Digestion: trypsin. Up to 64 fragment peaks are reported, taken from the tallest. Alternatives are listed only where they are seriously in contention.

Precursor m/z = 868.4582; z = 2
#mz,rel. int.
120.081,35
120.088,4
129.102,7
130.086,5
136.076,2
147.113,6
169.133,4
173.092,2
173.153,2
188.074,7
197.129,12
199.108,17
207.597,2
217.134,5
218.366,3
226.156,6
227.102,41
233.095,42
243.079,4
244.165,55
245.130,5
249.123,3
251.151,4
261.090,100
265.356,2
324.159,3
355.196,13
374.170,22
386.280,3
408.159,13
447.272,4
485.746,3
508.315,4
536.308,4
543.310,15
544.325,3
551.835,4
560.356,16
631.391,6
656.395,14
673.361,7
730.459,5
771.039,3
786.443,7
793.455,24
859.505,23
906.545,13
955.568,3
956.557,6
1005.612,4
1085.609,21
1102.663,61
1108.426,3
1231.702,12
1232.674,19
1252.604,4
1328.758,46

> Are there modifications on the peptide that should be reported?
No, none to report.

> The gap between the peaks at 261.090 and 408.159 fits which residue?
Measured gap 147.069 versus residue mass 147.068: a match to phenylalanine (F).

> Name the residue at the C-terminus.
Lysine (K)

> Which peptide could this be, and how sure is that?
MEFPEPVIHIAVEPK
Confidence: 0.99

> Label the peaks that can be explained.
y1 147.113
y2 244.165
y5 543.310
y6 656.395
y7 793.455
y8 906.545
y9 1005.612
y10 1102.663
y10 2+ 551.835
y11 1231.702
y12 1328.758
b2 261.090
b3 408.159
y1-H2O 129.102
y1-NH3 130.086
y2-H2O 226.156
y3-H2O 355.196
b2-H2O 243.079
a2 233.095
internal-PV-CO 169.133
internal-PV 197.129
internal-PE-CO 199.108
internal-FP-CO 217.134
internal-PE 227.102
internal-FP 245.130
internal-IH 251.151
internal-EFP 374.170
internal-PVIH 447.272
internal-PEPVI 536.308
internal-PVIHI 560.356
internal-PVIHIA 631.391
imm. F 120.081

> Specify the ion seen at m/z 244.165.
m/z 244.165 = y2; the last 2 residues (PK), charge 1+.

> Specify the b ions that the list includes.
b2 and b3.